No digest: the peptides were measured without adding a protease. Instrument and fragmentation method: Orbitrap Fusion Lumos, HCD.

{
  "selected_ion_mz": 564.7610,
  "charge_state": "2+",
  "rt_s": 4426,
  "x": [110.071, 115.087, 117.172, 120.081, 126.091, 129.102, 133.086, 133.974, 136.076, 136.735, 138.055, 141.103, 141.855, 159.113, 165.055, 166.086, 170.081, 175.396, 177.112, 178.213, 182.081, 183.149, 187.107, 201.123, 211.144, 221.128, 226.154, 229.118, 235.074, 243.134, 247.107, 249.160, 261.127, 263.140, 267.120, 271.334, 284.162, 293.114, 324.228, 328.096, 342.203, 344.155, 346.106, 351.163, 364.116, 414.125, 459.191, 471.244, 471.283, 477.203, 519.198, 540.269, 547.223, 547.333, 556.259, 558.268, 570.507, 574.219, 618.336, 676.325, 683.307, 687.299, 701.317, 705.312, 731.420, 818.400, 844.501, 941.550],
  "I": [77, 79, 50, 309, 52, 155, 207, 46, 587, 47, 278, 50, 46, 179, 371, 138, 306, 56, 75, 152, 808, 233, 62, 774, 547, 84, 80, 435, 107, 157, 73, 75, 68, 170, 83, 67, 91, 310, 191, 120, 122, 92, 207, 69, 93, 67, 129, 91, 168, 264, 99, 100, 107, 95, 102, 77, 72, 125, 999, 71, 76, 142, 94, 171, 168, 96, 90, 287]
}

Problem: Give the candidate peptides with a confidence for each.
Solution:
1. DLIESM[Oxidation]LEY [near certain]

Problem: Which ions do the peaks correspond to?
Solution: {"182.081": "y1", "201.123": "a2", "136.076": "imm Y", "229.118": "b2", "293.114": "y2-18", "477.203": "int IESM[Oxidation]", "346.106": "int ESM[Oxidation]-18", "705.312": "b6", "687.299": "b6-18", "342.203": "b3", "540.269": "b5-18", "818.400": "b7", "364.116": "int ESM[Oxidation]", "471.244": "b4"}